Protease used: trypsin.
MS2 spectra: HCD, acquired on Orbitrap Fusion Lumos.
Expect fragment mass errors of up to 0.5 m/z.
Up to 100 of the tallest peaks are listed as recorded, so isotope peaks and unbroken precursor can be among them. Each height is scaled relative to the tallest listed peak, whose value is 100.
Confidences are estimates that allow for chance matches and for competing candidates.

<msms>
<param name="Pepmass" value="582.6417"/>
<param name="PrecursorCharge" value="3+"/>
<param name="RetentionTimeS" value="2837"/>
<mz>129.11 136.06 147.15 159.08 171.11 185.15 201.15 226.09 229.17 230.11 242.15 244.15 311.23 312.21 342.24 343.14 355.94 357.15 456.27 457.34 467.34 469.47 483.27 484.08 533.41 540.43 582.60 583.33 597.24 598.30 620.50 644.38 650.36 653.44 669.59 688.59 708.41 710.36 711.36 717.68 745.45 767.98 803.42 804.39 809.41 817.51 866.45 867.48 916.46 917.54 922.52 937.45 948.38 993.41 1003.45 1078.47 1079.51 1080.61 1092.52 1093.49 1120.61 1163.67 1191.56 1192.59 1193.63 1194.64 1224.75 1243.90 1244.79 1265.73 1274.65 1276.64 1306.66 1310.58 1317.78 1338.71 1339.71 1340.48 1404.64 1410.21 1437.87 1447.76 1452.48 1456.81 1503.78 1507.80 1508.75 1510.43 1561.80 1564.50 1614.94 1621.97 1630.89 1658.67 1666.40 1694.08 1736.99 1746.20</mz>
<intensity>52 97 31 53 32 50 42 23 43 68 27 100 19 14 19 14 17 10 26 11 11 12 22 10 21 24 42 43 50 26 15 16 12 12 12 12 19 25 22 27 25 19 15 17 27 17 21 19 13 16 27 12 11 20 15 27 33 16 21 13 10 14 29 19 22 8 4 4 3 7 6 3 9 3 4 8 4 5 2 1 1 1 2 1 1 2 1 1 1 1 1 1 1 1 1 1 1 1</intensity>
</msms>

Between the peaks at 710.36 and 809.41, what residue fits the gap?
Observed 99.05, residue mass 99.07, matched to valine (V).

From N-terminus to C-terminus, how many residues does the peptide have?
Residues: 16.

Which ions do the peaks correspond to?
  483.27 y4
  242.15 y4²⁺
  597.24 y5
  710.36 y6
  355.94 y6²⁺
  809.41 y7
  866.45 y8
  1078.47 y10
  653.44 y12²⁺
  937.45 b9
  469.47 b9²⁺
  717.68 b14²⁺
  644.38 y12-H2O²⁺
  650.36 b6-H2O
  185.15 a2
  598.30 y5+i

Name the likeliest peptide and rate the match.
1. IVPMLNPDGVINGNHR: high

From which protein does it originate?
Cytosolic carboxypeptidase 1 (Agtpbp1, Q641K1), residues 947 to 962.

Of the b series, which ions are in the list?
b9 and b14.

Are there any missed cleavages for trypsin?
The peptide contains none.

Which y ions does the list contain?
y4, y5, y6, y7, y8, y10 and y12.